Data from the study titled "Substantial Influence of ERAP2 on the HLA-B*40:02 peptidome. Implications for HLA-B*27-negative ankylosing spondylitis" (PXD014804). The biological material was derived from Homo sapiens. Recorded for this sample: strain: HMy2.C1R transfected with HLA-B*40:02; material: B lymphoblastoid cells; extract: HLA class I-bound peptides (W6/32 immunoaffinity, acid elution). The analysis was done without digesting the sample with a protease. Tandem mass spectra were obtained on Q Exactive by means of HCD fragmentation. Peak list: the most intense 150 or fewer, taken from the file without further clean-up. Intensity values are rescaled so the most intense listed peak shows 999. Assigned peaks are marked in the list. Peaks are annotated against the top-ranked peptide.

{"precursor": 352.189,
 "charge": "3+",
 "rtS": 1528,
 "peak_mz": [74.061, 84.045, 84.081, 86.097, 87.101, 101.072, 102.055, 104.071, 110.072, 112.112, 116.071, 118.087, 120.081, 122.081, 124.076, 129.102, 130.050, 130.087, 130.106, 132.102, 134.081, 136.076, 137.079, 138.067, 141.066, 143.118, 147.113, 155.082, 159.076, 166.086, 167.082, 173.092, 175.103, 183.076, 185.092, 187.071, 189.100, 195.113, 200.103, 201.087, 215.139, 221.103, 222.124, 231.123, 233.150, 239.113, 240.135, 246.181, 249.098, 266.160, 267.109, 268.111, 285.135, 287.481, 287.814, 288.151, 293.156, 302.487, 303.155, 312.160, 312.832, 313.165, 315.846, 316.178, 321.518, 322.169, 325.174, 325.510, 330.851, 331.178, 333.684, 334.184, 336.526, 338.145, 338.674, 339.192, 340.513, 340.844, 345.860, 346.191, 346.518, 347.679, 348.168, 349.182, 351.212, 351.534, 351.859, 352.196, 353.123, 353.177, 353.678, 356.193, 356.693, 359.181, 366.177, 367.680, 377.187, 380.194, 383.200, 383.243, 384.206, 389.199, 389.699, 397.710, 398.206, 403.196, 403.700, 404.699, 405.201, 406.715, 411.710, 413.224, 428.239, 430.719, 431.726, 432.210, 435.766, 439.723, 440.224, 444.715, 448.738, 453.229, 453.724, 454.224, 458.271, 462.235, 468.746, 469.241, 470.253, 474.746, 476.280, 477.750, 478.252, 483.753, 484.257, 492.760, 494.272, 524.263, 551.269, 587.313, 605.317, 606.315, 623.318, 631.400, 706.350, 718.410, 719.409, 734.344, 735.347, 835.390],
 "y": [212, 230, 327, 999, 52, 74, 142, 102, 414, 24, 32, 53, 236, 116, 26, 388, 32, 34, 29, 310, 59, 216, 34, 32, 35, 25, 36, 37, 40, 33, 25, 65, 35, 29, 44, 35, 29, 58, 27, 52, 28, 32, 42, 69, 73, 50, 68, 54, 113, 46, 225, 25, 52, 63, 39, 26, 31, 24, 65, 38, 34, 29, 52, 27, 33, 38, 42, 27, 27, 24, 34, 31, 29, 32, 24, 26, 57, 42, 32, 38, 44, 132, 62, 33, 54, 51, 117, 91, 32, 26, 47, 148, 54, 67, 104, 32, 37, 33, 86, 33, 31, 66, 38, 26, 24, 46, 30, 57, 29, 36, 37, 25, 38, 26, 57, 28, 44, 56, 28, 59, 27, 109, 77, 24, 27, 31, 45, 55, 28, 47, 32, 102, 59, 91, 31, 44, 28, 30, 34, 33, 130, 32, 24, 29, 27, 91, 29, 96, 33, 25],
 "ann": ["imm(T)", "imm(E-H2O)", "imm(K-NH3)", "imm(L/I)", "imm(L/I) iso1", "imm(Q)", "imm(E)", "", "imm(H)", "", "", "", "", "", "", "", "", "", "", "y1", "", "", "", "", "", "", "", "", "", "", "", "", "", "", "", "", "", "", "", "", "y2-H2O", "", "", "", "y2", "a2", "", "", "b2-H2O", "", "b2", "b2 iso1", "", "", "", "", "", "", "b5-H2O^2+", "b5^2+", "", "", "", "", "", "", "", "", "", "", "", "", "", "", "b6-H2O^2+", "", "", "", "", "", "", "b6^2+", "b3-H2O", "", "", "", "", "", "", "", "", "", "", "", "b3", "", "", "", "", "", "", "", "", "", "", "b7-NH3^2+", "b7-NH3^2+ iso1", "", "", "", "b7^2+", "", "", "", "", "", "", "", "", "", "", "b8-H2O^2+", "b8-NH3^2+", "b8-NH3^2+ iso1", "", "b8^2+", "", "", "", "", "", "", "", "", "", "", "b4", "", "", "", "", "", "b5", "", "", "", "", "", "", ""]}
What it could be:
1. HEVKEAQTL: secure, 99%
Chemical formula: C45H75N13O16
Calculated mass: 1053.5455 Da
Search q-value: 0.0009
Protein's organism: Homo sapiens
Order not fixed by the main ion series: H1-E2